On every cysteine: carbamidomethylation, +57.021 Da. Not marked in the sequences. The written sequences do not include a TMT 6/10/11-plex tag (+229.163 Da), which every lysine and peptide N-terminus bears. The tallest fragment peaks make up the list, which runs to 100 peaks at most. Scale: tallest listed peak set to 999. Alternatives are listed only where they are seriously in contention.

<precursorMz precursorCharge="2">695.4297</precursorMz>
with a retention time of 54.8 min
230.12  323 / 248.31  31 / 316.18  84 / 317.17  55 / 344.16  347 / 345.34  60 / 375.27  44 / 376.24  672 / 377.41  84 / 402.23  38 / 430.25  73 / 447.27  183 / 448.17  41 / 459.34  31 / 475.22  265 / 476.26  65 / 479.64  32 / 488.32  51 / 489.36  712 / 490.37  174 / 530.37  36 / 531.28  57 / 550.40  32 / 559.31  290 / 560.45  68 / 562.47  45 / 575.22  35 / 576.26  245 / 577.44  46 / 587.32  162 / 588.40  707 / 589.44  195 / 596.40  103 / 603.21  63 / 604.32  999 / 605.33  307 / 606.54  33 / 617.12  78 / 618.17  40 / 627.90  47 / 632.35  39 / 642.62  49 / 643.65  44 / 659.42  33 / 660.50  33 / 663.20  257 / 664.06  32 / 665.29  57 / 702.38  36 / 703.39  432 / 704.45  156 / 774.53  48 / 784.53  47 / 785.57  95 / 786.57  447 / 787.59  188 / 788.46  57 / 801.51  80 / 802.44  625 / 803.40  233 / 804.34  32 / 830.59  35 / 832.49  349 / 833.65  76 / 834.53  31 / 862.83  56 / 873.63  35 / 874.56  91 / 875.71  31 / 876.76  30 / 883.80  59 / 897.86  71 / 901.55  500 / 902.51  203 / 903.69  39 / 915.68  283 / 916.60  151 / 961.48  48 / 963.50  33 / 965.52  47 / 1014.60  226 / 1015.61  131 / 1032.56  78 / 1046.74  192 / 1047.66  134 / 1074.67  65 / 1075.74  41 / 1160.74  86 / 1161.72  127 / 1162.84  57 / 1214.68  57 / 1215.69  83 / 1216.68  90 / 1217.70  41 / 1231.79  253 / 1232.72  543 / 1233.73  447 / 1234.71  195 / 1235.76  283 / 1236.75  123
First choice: NMEVVVLK
Confidence: 99%
Modifications: only the fixed ones
Molecular formula: C57[13C]8H114N12[15N]2O16S
Calculated mass: 1388.8467 Da
Precursor error: -1.3 ppm
Matched intensity: 59%
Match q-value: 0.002
Neutral mass: 1388.845 Da
Residues the ladder does not order: none
Peak annotations: [(316.18, "a1"), (344.16, "b1"), (376.24, "y1"), (377.41, "y1 13C"), (447.27, "a2"), (475.22, "b2"), (476.26, "b2 13C"), (489.36, "y2"), (490.37, "y2 13C"), (576.26, "a3"), (587.32, "b3-NH3"), (588.40, "y3"), (589.44, "y3 13C"), (604.32, "b3"), (605.33, "b3 13C"), (703.39, "b4"), (704.45, "b4 13C"), (786.57, "y5"), (787.59, "y5 13C"), (802.44, "b5"), (803.40, "b5 13C"), (901.55, "b6"), (902.51, "b6 13C"), (915.68, "y6"), (916.60, "y6 13C"), (1014.60, "b7"), (1015.61, "b7 13C"), (1046.74, "y7"), (1047.66, "y7 13C")]

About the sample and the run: Species: Pelagomonas calceolata. The sample: strain: CCMP1756; material: cells; medium: Aquil synthetic seawater; mixed conditions: iron replete, deplete and resupply at high and low light, day and night, plus pooled reference; fraction: 3. The protease here was trypsin. Acquired on LTQ Orbitrap Velos with CID. Fragments were measured at unit resolution, so match them within 0.5 m/z.